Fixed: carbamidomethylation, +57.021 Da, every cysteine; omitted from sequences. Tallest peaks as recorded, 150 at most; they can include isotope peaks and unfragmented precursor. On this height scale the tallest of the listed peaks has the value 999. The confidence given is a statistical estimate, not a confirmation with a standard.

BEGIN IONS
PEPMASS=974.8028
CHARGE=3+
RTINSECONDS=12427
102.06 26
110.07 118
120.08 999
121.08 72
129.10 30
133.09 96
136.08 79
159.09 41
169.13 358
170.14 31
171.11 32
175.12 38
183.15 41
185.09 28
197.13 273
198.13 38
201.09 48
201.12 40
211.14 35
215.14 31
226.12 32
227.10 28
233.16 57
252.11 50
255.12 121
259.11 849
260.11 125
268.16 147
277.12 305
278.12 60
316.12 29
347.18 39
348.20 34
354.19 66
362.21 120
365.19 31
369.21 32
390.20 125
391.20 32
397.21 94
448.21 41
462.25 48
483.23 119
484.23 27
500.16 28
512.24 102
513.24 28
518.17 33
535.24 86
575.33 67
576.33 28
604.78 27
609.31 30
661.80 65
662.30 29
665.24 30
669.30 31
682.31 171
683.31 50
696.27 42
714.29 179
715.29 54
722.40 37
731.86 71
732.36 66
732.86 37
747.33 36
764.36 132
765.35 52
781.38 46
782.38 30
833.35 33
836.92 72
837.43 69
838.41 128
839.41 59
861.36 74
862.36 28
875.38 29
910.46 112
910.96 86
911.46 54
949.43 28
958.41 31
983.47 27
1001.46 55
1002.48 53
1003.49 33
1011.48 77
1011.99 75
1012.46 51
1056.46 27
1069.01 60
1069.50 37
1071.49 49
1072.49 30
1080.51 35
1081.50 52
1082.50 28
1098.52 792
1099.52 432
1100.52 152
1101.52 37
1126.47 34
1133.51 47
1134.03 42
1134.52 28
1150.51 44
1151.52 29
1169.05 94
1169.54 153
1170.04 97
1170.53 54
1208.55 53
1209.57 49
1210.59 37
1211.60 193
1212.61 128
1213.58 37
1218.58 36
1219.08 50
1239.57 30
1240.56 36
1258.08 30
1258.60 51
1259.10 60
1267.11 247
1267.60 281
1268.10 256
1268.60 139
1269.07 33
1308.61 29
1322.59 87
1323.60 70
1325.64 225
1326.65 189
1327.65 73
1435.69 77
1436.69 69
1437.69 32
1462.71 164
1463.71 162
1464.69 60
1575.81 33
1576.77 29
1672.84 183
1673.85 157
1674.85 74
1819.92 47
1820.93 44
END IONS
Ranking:
  [Acetyl]-SFIPVAEDSDFPIHNLPYGVFSTRGD [99%]
Chemical formula: C134H192N32O42; Bond coverage: 20 of 25; Protein's organism: Homo sapiens; Neutral mass: 2921.387 Da; Order taken from the database: S1-F2, S9-D10, T23-D26
Assigned peaks:
102.06,a1
110.07,imm. H
120.08,imm. F
121.08,imm. F iso1
136.08,imm. Y
169.13,int. PV-CO
170.14,int. PV-CO iso1
171.11,int. VA
183.15,int. IP-CO
197.13,int. PV
198.13,int. PV iso1
201.09,int. AE
211.14,int. IP
252.11,int. HN
259.11,b2-H2O
260.11,b2-H2O iso1
268.16,int. PVA
277.12,b2
278.12,b2 iso1
316.12,int. AED
348.20,int. PIH
362.21,a3
390.20,b3
391.20,b3 iso1
397.21,int. PVAE
448.21,y4
462.25,int. PIHN
512.24,int. PVAED
513.24,int. PVAED iso1
535.24,y5
575.33,int. PIHNL
682.31,y6
683.31,y6 iso1
731.86,y13++
732.36,y13++ iso1
732.86,y13++ iso2
764.36,y7-NH3
765.35,y7-NH3 iso1
781.38,y7
782.38,y7 iso1
836.92,y15++
837.43,y15++ iso1
838.41,y8
839.41,y8 iso1
910.46,y16++
910.96,y16++ iso1
911.46,y16++ iso2
1001.46,y9
1002.48,y9 iso1
1011.48,y18++
1011.99,y18++ iso1
1069.01,y19++
1069.50,y19++ iso1
1080.51,y10-H2O
1081.50,y10-NH3
1082.50,y10-NH3 iso1
1098.52,y10
1099.52,y10 iso1
1100.52,y10 iso2
1101.52,y10 iso3
1133.51,y20++
1169.05,y21++
1169.54,y21++ iso1
1170.04,y21++ iso2
1170.53,y21++ iso3
1209.57,y22-H2O++
1211.60,y11
1212.61,y11 iso1
1218.58,y22++
1219.08,y22++ iso1
1258.08,y23-H2O++
1258.60,y23-NH3++
1259.10,y23-NH3++ iso1
1267.11,y23++
1267.60,y23++ iso1
1268.10,y23++ iso2
1268.60,y23++ iso3
1308.61,y12-NH3
1325.64,y12
1326.65,y12 iso1
1327.65,y12 iso2
1462.71,y13
1463.71,y13 iso1
1575.81,y14
1672.84,y15
1673.85,y15 iso1
1674.85,y15 iso2
1819.92,y16
1820.93,y16 iso1

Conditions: Source species: Homo sapiens. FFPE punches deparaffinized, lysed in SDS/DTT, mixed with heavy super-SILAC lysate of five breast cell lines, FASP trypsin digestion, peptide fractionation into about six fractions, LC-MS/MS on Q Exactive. The sample: material: breast tumour tissue (FFPE) spiked with super-SILAC mix. MS/MS fragmentation: HCD.